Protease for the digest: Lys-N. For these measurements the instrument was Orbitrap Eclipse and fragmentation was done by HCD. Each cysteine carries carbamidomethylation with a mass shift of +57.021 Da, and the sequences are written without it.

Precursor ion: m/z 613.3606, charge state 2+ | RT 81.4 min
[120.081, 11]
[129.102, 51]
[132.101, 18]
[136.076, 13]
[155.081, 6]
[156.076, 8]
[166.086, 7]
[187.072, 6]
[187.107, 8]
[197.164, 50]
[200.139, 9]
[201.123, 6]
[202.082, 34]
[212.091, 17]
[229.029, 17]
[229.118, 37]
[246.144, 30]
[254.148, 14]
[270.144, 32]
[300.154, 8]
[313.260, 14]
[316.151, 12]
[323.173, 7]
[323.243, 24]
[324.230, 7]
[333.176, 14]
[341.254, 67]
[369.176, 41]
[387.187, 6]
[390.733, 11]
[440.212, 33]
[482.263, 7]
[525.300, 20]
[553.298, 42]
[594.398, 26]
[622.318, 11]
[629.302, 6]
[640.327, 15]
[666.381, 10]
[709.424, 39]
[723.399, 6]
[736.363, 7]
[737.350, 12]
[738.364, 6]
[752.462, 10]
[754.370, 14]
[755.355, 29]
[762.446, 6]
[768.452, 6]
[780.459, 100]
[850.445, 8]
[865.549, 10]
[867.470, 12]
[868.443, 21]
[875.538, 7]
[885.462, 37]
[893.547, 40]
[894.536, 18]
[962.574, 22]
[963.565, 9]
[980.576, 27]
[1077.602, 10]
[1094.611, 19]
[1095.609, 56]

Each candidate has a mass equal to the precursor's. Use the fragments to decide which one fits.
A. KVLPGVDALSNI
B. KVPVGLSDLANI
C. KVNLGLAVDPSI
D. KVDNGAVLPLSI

A, that is, KVLPGVDALSNI.

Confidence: very high, 99%
Explained peaks: 780.459 b8; 341.254 b3; 553.298 PGVDAL internal; 369.176 PGVD internal; 893.547 b9; 709.424 b7; 885.462 y9; 229.118 y2-NH3; 202.082 SN internal; 440.212 PGVDA internal; 246.144 y2; 980.576 b10; 594.398 b6; 323.243 b3-H2O; 868.443 y9-NH3; 1094.611 b11; 132.101 y1; 333.176 y3; 254.148 PGV internal; 313.260 a3; 316.151 y3-NH3; 390.733 b8++; 752.462 a8; 865.549 a9; 300.154 DAL internal; 875.538 b9-H2O; 324.230 b3-NH3; 201.123 LS internal; 387.187 DALS internal; 762.446 b8-H2O; 155.081 PG internal; 187.072 DA internal